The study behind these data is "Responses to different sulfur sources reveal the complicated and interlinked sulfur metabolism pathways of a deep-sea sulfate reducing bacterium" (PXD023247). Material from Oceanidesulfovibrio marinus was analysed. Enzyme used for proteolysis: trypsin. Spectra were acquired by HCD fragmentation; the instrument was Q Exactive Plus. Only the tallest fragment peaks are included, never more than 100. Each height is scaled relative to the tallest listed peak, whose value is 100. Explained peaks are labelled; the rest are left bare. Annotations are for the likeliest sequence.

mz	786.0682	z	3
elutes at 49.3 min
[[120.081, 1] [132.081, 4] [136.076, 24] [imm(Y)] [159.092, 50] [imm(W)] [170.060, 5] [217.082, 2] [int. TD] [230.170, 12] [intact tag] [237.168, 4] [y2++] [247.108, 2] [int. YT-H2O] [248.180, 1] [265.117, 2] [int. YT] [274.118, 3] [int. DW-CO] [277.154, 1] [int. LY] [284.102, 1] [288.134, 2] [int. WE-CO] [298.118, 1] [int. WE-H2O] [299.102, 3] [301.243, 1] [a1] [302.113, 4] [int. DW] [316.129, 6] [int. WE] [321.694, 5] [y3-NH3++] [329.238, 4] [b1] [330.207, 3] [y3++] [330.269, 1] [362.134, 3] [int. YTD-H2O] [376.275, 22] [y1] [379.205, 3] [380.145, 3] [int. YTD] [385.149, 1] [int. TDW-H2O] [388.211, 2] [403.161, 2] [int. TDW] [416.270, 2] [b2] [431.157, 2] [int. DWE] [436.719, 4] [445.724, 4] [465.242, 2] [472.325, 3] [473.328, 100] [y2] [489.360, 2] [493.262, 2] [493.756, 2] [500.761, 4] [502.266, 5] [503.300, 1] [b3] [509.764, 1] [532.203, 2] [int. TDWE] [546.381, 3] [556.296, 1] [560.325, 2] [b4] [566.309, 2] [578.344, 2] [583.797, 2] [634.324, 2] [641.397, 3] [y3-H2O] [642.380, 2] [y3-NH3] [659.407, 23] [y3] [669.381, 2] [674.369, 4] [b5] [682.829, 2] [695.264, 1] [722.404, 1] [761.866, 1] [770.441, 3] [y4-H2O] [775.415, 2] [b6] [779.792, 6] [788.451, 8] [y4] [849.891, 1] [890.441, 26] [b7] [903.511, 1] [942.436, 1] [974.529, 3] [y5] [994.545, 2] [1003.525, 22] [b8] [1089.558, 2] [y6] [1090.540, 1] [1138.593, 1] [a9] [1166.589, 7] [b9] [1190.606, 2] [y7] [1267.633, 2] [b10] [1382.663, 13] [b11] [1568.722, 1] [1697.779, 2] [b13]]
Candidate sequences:
* (+229.16)-VSSGNTDLYTDWEWPK(+229.16) (0.99)
Chemical formula: C102[13C]8H160N22[15N]2O33
Mass error: +1.7 ppm
Explained intensity: 83%
Cleavages seen: 15 of 15
Protein match: Periplasmic [NiFe] hydrogenase large subunit (DQK91_07035, A0A6P1ZIP9)
Termini: one end was not made by the enzyme
Residues whose order the peaks leave open: none